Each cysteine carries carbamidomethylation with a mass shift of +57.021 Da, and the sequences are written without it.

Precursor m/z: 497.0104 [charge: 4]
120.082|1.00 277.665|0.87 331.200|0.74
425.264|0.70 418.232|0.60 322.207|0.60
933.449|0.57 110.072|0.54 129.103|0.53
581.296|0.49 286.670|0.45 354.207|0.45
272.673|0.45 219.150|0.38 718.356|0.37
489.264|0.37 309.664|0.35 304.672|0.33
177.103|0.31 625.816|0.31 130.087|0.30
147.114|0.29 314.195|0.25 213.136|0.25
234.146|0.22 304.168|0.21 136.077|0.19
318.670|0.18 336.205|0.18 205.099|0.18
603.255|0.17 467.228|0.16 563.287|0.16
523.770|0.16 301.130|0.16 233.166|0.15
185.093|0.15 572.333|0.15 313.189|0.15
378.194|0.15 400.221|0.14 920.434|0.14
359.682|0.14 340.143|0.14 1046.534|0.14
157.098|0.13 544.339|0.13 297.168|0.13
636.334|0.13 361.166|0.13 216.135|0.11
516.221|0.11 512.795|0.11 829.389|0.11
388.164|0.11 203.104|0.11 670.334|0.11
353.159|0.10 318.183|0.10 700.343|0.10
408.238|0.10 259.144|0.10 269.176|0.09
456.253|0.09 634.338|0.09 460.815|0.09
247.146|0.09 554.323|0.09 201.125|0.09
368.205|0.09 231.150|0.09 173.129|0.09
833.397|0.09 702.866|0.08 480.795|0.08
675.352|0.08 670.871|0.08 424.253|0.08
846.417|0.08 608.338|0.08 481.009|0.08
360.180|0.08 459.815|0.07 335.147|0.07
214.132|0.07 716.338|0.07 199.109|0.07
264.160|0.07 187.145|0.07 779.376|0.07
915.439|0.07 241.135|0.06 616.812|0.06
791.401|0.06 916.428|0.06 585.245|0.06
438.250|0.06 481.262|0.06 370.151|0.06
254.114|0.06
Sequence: RGM[Oxidation]KFVGFISQHYSPSK (0.99)
Mods: oxidation on M3
Monoisotopic mass: 1983.9989 Da
Share of listed intensity explained: 65%
Measured neutral mass: 1984.012 Da
Order not shown by the fragments: R1-G2, G7-F8
Peak assignments: 120.082 [imm. F]; 331.200 [y3]; 425.264 [b4-CH4SO]; 418.232 [y4]; 933.449 [y8]; 110.072 [imm. H]; 129.103 [y1-H2O]; 581.296 [y5]; 219.150 [int(FV-CO)]; 718.356 [y6]; 489.264 [b4]; 309.664 [b5-H2O++]; 177.103 [int(GF-CO)]; 625.816 [y11++]; 130.087 [y1-NH3]; 147.114 [y1]; 234.146 [y2]; 304.168 [int(FVG)]; 136.077 [imm. Y]; 318.670 [b5++]; 205.099 [int(GF)]; 467.228 [y8++]; 563.287 [y5-H2O]; 523.770 [y9++]; 301.130 [int(HY)]; 185.093 [int(SP)]; 572.333 [b5-CH4SO]; 313.189 [y3-H2O]; 400.221 [y4-H2O]; 359.682 [y6++]; 1046.534 [y9]; 157.098 [y3-H2O++]; 297.168 [b3-CH4SO]; 636.334 [b5]; 361.166 [b3]; 216.135 [y2-H2O]; 516.221 [int(SQHY)]; 829.389 [y7-NH3]; 388.164 [int(HYS)]; 353.159 [int(SQH)]; 318.183 [int(GFI)]; 700.343 [y6-H2O]; 634.338 [b11++]; 247.146 [int(FV)]; 201.125 [int(IS)]; 368.205 [b6++]; 173.129 [int(IS-CO)]; 702.866 [b12++]; 675.352 [y12++]; 846.417 [y7]; 608.338 [a5]; 481.009 [p-CH4SO++++]; 335.147 [int(SQH-H2O)]; 214.132 [b2]; 915.439 [y8-H2O]; 616.812 [y11-H2O++]; 916.428 [y8-NH3]; 481.262 [p-CH4SO++++ isotope]; 370.151 [int(HYS-H2O)]

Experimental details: The specimen is from Homo sapiens. The proteins were cleaved with trypsin. MS2 fragmentation method: HCD.